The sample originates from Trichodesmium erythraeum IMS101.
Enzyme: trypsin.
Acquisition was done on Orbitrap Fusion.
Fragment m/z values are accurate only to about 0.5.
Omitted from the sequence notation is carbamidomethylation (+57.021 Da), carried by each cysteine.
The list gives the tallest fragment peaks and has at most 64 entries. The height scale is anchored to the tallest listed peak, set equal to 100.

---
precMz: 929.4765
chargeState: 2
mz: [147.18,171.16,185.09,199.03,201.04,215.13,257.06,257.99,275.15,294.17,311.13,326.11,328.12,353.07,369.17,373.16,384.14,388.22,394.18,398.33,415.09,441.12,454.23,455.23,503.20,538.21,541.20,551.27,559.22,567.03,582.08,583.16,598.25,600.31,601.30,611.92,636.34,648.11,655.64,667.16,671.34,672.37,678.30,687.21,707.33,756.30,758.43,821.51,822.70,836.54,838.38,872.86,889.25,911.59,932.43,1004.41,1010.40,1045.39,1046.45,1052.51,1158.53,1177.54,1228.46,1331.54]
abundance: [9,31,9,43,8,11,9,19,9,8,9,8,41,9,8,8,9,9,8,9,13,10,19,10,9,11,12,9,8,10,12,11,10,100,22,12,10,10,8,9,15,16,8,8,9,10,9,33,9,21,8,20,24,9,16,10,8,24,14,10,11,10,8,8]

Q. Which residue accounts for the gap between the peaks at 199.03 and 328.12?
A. The separation is 129.09, consistent with glutamate (E) at residue mass 129.04.

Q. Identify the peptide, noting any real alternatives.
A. VVELSGDIDASTAPDIQK
Est. probability: 99%

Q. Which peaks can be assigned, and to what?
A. {"y1 +K": 147.18, "y2 +Q": 275.15, "y3 +I": 388.22, "y4 +D": 503.20, "y5 +P": 600.31, "y6 +A": 671.34, "y10": 1045.39, "y11 +I": 1158.53, "b2 +VV": 199.03, "b3 +E": 328.12, "b4 +L": 441.12, "y2-H2O": 257.06, "y16-H2O++": 821.51, "a2": 171.16, "a7": 672.37, "y5 M+1": 601.30, "y10 M+1": 1046.45}

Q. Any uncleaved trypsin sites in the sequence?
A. It has none.

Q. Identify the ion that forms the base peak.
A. The m/z 600.31 peak is y5, meaning the last 5 residues (PDIQK), charge 1+.

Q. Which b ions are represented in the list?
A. b2, b3 and b4.

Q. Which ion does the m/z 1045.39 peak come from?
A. m/z 1045.39 is due to y10, that is, the last 10 residues (DASTAPDIQK), charge 1+.